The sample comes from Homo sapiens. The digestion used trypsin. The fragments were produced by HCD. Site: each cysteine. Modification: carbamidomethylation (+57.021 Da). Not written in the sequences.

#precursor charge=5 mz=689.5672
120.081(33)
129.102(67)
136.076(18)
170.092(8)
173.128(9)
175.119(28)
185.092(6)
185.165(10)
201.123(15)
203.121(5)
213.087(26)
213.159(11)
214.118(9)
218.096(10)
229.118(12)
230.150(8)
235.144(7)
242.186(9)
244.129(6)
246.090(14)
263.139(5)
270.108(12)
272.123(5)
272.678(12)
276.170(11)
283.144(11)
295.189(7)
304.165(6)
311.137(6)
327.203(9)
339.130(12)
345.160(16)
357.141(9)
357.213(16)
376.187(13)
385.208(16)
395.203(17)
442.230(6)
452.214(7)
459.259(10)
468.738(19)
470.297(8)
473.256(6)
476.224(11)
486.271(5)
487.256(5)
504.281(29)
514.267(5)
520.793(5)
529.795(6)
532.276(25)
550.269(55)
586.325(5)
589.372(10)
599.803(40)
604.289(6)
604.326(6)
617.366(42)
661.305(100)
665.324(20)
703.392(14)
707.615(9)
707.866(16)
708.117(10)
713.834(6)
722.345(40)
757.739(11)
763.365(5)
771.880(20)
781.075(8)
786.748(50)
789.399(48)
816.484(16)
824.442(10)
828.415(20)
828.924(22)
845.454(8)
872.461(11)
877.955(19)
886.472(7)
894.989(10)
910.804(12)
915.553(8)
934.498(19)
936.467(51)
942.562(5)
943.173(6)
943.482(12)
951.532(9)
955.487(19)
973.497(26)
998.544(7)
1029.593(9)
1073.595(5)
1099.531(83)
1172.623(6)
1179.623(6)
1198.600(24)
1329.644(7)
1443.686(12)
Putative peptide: IKDLFPDGSISSSTKLVLVNMVYFKGQWDR
Certainty: 99%
Mods: none | Formula: C158H247N39O45S | Calculated monoisotopic mass: 3442.7959 Da | Share of listed intensity explained: 78% | Bond coverage: 25 of 29 | Protein match: Serpin B13 (SERPINB13, Q9UIV8) | Taxon: Homo sapiens | Order not fixed by the main ion series: I1-K2, S12-T14, W28-D29
Ions assigned: 120.081 is imm F, 136.076 is imm Y, 173.128 is int(SI-CO), 175.119 is y1, 185.092 is int(PD-CO), 185.165 is int(LV-CO), 201.123 is int(SI), 213.087 is int(PD), 213.159 is int(LV), 214.118 is int(VN), 218.096 is int(NM-CO), 229.118 is int(DL), 230.150 is int(TK), 235.144 is int(VY-CO), 242.186 is b2, 244.129 is int(KD), 246.090 is int(NM), 263.139 is int(VY), 270.108 is int(PDG), 276.170 is int(FK), 283.144 is int(YF-CO), 311.137 is int(YF), 327.203 is int(LVN), 345.160 is int(VNM), 357.141 is int(PDGS), 357.213 is b3, 376.187 is int(DLF), 395.203 is y6++, 468.738 is y7++, 470.297 is b4, 476.224 is y3, 487.256 is b9++, 504.281 is int(KDLF), 550.269 is y8++, 589.372 is a5, 599.803 is y9++, 604.289 is y4, 617.366 is b5, 661.305 is y5, 665.324 is y10++, 713.834 is y11-NH3++, 722.345 is y11++, 757.739 is y19+++, 763.365 is y12-NH3++, 771.880 is y12++, 786.748 is y20+++, 789.399 is y6, 824.442 is y21+++, 828.415 is y13++, 828.924 is y13++ M+1, 845.454 is b16++, 872.461 is y23+++, 877.955 is y14++, 886.472 is b8, 894.989 is b17++, 910.804 is y24+++, 934.498 is y15++, 936.467 is y7, 951.532 is b18++, 955.487 is b9-H2O, 973.497 is b9, 998.544 is y16++, 1099.531 is y8, 1179.623 is y20++, 1198.600 is y9, 1329.644 is y10, 1443.686 is y11